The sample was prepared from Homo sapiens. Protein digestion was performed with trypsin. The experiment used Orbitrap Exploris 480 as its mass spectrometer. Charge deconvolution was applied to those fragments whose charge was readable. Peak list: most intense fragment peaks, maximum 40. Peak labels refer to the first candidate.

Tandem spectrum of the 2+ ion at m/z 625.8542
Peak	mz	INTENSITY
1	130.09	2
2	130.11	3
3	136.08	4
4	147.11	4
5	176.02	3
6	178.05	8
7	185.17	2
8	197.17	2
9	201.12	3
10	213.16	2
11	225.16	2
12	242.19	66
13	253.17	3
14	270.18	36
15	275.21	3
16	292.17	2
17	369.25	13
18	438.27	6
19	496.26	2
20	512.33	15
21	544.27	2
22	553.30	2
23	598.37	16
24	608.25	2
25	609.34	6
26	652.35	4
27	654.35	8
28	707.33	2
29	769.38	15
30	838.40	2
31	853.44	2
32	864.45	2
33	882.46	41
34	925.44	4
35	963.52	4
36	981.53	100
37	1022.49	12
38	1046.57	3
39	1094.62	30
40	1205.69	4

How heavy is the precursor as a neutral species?
With 1.00728 as the proton mass, (m/z − 1.00728) × 2 = 1249.694 Da.

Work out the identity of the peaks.
147.11 [y1]; 275.21 [y2]; 438.27 [y3]; 553.30 [y4]; 654.35 [y5]; 769.38 [y6]; 882.46 [y7]; 981.53 [y8]; 1094.62 [y9]; 270.18 [b2]; 369.25 [b3]; 130.09 [y1-NH3]; 864.45 [y7-H2O]; 963.52 [y8-H2O]; 242.19 [a2]; 185.17 [LV-CO internal]; 213.16 [LV internal]; 292.17 [YK internal]; 136.08 [Imm-Y]

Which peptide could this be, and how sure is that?
[Carbamidomethyl]-VLVLDTDYKK
Estimated confidence: 85%
Could also be: none

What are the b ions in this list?
b2 and b3.